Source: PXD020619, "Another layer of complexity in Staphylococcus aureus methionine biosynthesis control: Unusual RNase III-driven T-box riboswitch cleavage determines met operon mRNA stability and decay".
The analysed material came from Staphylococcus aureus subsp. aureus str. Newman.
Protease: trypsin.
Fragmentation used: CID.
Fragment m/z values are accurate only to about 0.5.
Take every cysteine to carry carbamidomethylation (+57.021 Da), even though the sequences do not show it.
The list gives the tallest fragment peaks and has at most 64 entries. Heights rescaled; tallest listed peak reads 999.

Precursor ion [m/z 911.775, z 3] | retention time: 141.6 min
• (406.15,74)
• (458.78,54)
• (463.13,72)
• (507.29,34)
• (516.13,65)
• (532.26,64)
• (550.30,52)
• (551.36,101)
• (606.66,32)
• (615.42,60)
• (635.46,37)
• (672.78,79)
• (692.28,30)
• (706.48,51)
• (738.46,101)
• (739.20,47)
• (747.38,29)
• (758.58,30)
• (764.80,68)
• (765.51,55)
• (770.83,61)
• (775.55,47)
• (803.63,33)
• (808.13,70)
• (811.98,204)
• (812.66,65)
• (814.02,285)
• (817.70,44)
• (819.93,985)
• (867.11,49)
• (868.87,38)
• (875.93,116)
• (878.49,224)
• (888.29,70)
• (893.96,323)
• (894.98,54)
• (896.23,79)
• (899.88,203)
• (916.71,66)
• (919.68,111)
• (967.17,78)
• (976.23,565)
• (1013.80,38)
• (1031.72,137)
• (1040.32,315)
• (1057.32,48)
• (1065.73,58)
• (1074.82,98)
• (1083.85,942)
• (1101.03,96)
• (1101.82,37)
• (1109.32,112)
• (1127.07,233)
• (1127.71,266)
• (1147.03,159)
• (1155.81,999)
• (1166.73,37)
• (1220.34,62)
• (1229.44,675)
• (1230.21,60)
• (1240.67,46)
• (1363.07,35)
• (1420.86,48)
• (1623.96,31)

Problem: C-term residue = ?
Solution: K, that is, lysine.

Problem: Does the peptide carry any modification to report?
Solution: Yes. Present: a heavy SILAC label on K24.

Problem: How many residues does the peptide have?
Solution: Number of residues: 24.

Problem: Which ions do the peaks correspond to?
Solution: [(406.15, "b3-H2O"), (458.78, "y8²⁺"), (463.13, "b4-H2O"), (551.36, "y10²⁺"), (615.42, "y11²⁺"), (672.78, "y12²⁺"), (738.46, "y13²⁺"), (811.98, "y14²⁺"), (814.02, "y22-H2O³⁺ or y22-NH3³⁺"), (819.93, "y22³⁺"), (875.93, "y15²⁺"), (896.23, "b8"), (919.68, "y16²⁺"), (976.23, "y17²⁺"), (1031.72, "y18-NH3²⁺"), (1040.32, "y18²⁺"), (1074.82, "y19-H2O²⁺ or y19-NH3²⁺"), (1083.85, "y19²⁺"), (1127.07, "y20²⁺"), (1147.03, "y21-NH3²⁺ or y21-H2O²⁺"), (1155.81, "y21²⁺"), (1229.44, "y11")]

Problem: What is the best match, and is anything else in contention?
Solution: EFFGSSQLSQFMDQANPLAELTHK[+8.0142] (prob. 99%)